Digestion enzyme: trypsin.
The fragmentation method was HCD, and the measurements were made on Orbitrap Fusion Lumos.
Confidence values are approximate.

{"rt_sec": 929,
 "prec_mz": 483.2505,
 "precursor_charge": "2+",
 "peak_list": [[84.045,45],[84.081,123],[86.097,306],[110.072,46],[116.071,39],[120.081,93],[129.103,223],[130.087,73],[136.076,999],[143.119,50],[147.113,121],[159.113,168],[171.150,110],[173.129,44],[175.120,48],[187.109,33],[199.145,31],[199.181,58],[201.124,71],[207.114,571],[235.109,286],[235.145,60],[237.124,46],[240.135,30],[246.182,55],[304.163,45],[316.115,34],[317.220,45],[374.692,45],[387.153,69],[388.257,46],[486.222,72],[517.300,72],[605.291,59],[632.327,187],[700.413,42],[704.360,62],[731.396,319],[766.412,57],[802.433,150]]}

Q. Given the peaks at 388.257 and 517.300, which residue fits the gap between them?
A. A residue mass of 129.043, that of glutamate (E), matches the observed gap of 129.043.

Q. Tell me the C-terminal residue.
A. Lysine [K].

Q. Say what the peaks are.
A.
147.11 y1+ +K
246.18 y2+ +V
317.22 y3+ +A
388.26 y4+ +A
517.30 y5+ +E
632.33 y6+ +D
731.40 y7+ +V
802.43 y8+ +A
235.11 b2+ +YA
129.10 y1-H2O+
130.09 y1-NH3+
207.11 a2+
316.12 int. DEA
387.15 int. DEAA
84.05 imm E-H2O
84.08 imm K-NH3
136.08 imm Y

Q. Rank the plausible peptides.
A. YAVDEAAVK (prob. 0.99)

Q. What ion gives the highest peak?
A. At m/z 136.076: imm Y, corresponding to the immonium ion of tyrosine.

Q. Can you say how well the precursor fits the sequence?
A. The theoretical m/z is 483.2506, which gives an error of -0.1 ppm.

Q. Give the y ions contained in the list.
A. y1, y2, y3, y4, y5, y6, y7 and y8.